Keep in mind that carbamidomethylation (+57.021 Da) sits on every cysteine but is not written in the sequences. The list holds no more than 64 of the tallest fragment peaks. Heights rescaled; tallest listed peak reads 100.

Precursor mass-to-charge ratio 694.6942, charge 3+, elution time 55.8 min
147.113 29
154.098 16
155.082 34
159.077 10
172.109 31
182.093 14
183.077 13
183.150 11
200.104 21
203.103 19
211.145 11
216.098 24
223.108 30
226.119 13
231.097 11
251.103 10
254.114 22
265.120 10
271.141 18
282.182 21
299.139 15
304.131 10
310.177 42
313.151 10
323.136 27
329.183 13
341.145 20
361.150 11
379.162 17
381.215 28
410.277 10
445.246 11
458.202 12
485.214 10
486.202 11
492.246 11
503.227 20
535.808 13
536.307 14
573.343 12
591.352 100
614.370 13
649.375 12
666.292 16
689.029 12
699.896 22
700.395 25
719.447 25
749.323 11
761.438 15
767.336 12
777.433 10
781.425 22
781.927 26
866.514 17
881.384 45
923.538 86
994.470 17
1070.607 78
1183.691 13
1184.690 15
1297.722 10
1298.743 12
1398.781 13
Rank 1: QAASYYTNLFGFKPIAYK [99%]
Mods: none
Chemical formula: C101H144N22O26
Bond coverage: 14 of 17
Species: Gibberella zeae
Observed mass: 2081.061 Da
Fragment matches:
m/z 147.11: y1
m/z 159.08: internal-AS
m/z 172.11: a2
m/z 182.09: b2-H2O
m/z 183.08: b2-NH3
m/z 183.15: internal-PI-CO
m/z 200.10: b2
m/z 211.15: internal-PI
m/z 216.10: internal-TN
m/z 223.11: internal-SY-CO
m/z 251.10: internal-SY
m/z 254.11: b3-NH3
m/z 265.12: internal-YT
m/z 271.14: b3
m/z 282.18: internal-PIA
m/z 310.18: y2
m/z 329.18: internal-TNL
m/z 341.15: b4-NH3
m/z 361.15: internal-YTN-H2O
m/z 379.16: internal-YTN
m/z 381.22: y3
m/z 410.28: internal-KPIA
m/z 445.25: internal-PIAY
m/z 492.25: internal-YTNL
m/z 503.23: b5-H2O
m/z 535.81: y9++
m/z 536.31: y9++ isotope
m/z 591.35: y5
m/z 649.38: y11++
m/z 666.29: b6-H2O
m/z 699.90: y12++
m/z 700.40: y12++ isotope
m/z 719.45: y6
m/z 767.34: b7-H2O
m/z 781.43: y13++
m/z 781.93: y13++ isotope
m/z 866.51: y7
m/z 881.38: b8-H2O
m/z 923.54: y8
m/z 994.47: b9-H2O
m/z 1070.61: y9
m/z 1183.69: y10
m/z 1184.69: y10 isotope
m/z 1398.78: y12

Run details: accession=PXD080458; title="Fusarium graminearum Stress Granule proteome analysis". Sample origin: Fusarium graminearum. The sample: extract: stress granule-enriched fraction. The protease used was trypsin. Analysis was carried out on Q Exactive.